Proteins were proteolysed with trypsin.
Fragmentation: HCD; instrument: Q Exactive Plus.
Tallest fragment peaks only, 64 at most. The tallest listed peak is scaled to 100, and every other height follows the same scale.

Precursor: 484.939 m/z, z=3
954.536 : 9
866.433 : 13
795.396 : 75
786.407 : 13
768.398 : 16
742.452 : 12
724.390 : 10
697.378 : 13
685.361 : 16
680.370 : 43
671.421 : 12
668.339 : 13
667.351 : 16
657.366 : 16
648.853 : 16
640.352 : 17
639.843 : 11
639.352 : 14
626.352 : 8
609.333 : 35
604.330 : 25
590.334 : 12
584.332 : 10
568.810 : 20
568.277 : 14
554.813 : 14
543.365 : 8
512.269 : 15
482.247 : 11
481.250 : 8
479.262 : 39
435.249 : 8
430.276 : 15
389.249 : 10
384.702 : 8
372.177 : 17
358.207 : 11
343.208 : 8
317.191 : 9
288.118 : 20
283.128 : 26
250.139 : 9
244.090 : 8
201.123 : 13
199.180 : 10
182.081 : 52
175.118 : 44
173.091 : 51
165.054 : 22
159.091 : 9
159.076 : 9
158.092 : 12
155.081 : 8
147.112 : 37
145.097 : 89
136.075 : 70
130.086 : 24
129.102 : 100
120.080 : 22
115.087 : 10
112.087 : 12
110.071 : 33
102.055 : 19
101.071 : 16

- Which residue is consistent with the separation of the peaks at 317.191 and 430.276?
  The gap equals 113.085 and corresponds to leucine or isoleucine (L/I), which has a residue mass of 113.084.

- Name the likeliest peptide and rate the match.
  REGRPGEGAILAAR - very high, 99%

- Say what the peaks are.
  102.055 = imm. E, 112.087 = imm. R-17, 158.092 = y1-17, 175.118 = y1, 244.090 = int GEG, 250.139 = b4^2, 317.191 = y3, 430.276 = y4, 479.262 = prec-17^3, 482.247 = b4-17, 512.269 = b10^2, 543.365 = y5, 568.810 = b11^2, 584.332 = y12^2, 604.330 = b12^2, 639.843 = b13^2, 648.853 = y13^2, 671.421 = y7, 954.536 = y10

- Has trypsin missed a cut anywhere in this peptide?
  1 left uncut: after R1.

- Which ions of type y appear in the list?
  y1, y3, y4, y5, y7, y10, y12 and y13.

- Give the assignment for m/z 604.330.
  m/z 604.330 represents b12^2, namely the first 12 residues (REGRPGEGAILA), charge 2+.